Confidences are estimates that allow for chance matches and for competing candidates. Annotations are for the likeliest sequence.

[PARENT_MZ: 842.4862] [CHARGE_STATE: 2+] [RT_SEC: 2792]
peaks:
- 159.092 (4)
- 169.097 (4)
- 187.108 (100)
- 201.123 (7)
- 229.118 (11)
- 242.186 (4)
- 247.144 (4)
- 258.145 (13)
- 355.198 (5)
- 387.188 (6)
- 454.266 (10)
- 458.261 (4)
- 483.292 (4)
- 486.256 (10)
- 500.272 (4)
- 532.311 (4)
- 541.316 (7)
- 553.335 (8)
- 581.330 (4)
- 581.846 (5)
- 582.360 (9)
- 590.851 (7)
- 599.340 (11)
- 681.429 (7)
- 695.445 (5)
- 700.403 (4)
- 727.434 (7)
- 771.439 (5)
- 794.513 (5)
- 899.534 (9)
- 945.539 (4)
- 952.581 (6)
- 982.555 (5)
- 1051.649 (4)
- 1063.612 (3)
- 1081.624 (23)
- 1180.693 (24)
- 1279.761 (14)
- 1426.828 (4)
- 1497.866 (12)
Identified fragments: 187.108 (y2) | 1180.693 (b12) | 1081.624 (b11) | 1279.761 (b13) | 258.145 (y3) | 1497.866 (b15) | 599.340 (b6) | 229.118 (b2) | 486.256 (b5) | 454.266 (internal PGTVV) | 553.335 (internal PGTVVV) | 590.851 (b12²⁺) | 541.316 (b11²⁺) | 201.123 (a2) | 727.434 (b7) | 387.188 (b4) | 982.555 (b10) | 355.198 (internal PGTV) | 581.846 (b12-H2O²⁺) | 532.311 (b11-H2O²⁺) | 169.097 (y2-H2O) | 581.330 (b6-H2O) | 458.261 (a5) | 242.186 (internal LK) | 247.144 (internal VF) | 1426.828 (b14) | 1063.612 (b11-H2O)
Putative IDs:
* VETGVLKPGTVVVFAPA (confidence 0.99)
Monoisotopic mass: 1682.9607 Da
Bonds covered: 11 of 16
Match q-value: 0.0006
Neutral mass: 1682.958 Da
Cleavage: one end was not made by the enzyme
Residues the ladder does not order: V1-E2, T3-G4, P8-T10, P16-A17

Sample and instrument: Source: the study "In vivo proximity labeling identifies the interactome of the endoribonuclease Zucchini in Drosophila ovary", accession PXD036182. Sample source (organism): Drosophila melanogaster. Recorded for this sample: material: ovary; genotype: transgenic Zucchini-TurboID; treatment: bait: Zucchini-TurboID; extract: streptavidin-enriched biotinylated peptides. Digestion protease: trypsin. Acquisition: HCD on Orbitrap Eclipse.